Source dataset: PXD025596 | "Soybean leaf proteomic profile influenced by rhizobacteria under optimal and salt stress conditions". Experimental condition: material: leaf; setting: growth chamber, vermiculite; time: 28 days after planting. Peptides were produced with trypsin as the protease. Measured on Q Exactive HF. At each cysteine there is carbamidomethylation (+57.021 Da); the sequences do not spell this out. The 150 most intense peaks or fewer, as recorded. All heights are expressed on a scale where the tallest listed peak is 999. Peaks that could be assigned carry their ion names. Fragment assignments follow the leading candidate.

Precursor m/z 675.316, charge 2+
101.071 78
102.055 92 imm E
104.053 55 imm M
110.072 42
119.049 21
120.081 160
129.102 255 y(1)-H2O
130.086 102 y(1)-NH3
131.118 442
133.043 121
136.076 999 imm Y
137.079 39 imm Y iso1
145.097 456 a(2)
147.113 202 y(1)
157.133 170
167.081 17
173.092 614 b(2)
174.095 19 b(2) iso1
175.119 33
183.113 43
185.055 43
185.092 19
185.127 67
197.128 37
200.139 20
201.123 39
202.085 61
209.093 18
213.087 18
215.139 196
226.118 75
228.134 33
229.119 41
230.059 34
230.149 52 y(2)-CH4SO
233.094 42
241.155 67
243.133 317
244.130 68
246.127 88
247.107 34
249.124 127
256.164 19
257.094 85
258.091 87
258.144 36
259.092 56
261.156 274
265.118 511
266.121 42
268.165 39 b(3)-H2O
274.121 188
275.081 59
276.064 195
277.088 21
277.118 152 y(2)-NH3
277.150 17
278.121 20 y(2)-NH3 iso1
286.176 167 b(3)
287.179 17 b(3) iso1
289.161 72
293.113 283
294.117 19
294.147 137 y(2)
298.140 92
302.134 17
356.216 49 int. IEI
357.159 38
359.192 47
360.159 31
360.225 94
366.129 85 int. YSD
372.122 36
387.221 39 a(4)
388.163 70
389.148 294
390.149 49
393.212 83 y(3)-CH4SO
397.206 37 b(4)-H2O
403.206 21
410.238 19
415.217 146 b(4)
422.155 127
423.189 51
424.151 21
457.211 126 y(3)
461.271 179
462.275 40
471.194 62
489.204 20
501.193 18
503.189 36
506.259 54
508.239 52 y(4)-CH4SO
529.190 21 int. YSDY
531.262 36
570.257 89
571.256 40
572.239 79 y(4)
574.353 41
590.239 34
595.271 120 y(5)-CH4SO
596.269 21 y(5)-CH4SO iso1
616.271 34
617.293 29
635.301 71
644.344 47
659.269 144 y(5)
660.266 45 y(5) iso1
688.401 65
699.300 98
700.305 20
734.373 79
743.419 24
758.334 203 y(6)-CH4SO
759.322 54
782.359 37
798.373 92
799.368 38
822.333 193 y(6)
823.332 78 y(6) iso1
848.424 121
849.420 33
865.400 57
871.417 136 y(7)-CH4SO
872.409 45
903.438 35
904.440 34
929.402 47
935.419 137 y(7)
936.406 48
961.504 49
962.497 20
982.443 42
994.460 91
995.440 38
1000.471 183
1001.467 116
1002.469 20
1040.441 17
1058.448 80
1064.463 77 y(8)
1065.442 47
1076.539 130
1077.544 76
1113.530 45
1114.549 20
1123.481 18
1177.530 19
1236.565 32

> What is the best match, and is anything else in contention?
TAIEIYSDYM(+15.99)K
Confidence: 0.99
Not ruled out: none
Further peaks fit a co-eluting peptide: LCDLCNITVNK, 2+, precursor 675.33. Ions: 261.156 y(2) | 274.121 b(2) | 360.225 y(3) | 389.148 b(3) | 461.271 y(4) | 574.353 y(5) | 688.401 y(6) | 848.424 y(7) | 1076.539 y(9) | 1236.565 y(10)